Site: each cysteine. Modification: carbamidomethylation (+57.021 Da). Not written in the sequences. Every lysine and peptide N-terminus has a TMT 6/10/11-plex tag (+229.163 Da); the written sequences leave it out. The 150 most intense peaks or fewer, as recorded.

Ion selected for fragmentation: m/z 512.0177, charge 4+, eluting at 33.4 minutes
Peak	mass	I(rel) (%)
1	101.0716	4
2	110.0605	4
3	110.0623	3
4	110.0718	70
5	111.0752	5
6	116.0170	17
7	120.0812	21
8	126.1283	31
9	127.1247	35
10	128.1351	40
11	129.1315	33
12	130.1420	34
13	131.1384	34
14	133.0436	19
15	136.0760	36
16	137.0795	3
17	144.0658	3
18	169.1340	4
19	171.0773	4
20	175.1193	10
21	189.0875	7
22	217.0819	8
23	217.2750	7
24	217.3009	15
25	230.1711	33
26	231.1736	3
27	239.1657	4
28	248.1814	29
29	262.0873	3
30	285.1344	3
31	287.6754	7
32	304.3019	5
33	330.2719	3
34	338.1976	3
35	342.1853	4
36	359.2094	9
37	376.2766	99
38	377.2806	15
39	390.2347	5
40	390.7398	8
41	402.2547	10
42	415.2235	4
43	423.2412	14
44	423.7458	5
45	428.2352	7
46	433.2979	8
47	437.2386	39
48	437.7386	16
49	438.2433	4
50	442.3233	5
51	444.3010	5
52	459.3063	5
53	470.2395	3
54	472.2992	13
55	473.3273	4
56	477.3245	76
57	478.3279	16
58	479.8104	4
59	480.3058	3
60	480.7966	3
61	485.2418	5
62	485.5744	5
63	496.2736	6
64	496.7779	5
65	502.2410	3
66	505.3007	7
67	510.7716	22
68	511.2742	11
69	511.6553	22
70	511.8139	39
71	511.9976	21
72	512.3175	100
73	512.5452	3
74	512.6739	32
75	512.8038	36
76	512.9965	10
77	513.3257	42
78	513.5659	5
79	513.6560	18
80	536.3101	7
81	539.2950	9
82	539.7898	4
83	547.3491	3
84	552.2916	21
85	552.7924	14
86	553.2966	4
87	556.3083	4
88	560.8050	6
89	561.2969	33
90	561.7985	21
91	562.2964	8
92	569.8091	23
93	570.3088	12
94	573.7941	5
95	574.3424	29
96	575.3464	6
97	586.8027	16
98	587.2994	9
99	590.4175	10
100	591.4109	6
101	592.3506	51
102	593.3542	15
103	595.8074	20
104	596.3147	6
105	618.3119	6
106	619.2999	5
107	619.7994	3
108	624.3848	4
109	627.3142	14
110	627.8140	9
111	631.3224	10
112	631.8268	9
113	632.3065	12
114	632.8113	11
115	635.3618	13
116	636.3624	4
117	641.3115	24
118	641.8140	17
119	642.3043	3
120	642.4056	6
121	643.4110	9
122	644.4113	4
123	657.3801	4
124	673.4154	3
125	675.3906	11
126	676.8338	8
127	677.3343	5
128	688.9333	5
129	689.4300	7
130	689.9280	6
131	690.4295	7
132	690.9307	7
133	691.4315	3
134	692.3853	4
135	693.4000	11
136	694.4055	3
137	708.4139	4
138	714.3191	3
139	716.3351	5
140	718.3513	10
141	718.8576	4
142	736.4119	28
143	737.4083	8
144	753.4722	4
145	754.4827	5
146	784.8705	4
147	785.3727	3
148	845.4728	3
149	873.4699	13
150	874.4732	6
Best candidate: EIYTHFTCATDTK [near certain, 99%]
Monoisotopic mass: 2044.0341 Da
Error: +3.7 ppm
Backbone bonds with an ion: 11 of 12
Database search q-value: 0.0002
Precursor neutral mass: 2044.042 Da
Interpreted peaks: 110.0718 = Imm-H | 111.0752 = Imm-H M+1 | 120.0812 = Imm-F | 126.1283 = reporter ion | 127.1247 = reporter ion | 128.1351 = reporter ion | 129.1315 = reporter ion | 130.1420 = reporter ion | 131.1384 = reporter ion | 133.0436 = Imm-C(cam) | 136.0760 = Imm-Y | 137.0795 = Imm-Y M+1 | 189.0875 = internal-TD-CO | 217.0819 = internal-TD | 230.1711 = cleaved tag | 231.1736 = cleaved tag M+1 | 239.1657 = y2++ | 262.0873 = internal-TC | 285.1344 = internal-HF | 287.6754 = y3-H2O++ | 338.1976 = y4-H2O++ | 359.2094 = b1 | 376.2766 = y1 | 377.2806 = y1 M+1 | 428.2352 = b5-H2O++ | 437.2386 = b5++ | 437.7386 = b5++ M+1 | 438.2433 = b5++ M+2 | 444.3010 = a2 | 472.2992 = b2 | 477.3245 = y2 | 478.3279 = y2 M+1 | 552.2916 = b7-H2O++ | 552.7924 = b7-H2O++ M+1 | 553.2966 = b7-H2O++ M+2 | 561.2969 = b7++ | 561.7985 = b7++ M+1 | 562.2964 = b7++ M+2 | 574.3424 = y3-H2O | 575.3464 = y3-H2O M+1 | 586.8027 = y8++ | 587.2994 = y8++ M+1 | 592.3506 = y3 | 593.3542 = y3 M+1 | 632.3065 = b8-H2O++ | 632.8113 = b8-H2O++ M+1 | 635.3618 = b3 | 636.3624 = b3 M+1 | 641.3115 = b8++ | 641.8140 = b8++ M+1 | 675.3906 = y4-H2O | 676.8338 = b9++ | 677.3343 = b9++ M+1 | 693.4000 = y4 | 694.4055 = y4 M+1 | 708.4139 = a4 | 718.3513 = b10-H2O++ | 718.8576 = b10-H2O++ M+1 | 736.4119 = b4 | 784.8705 = b11++ | 785.3727 = b11++ M+1 | 845.4728 = a5 | 873.4699 = b5 | 874.4732 = b5 M+1

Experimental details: The sample was obtained from Rattus norvegicus. Conditions of this sample: material: adenohypophysis; multiplexed conditions: negative control and GnRH (gonadorelin) treated. The protease here was trypsin. The measurements used Q Exactive HF as the mass spectrometer and HCD for fragmentation.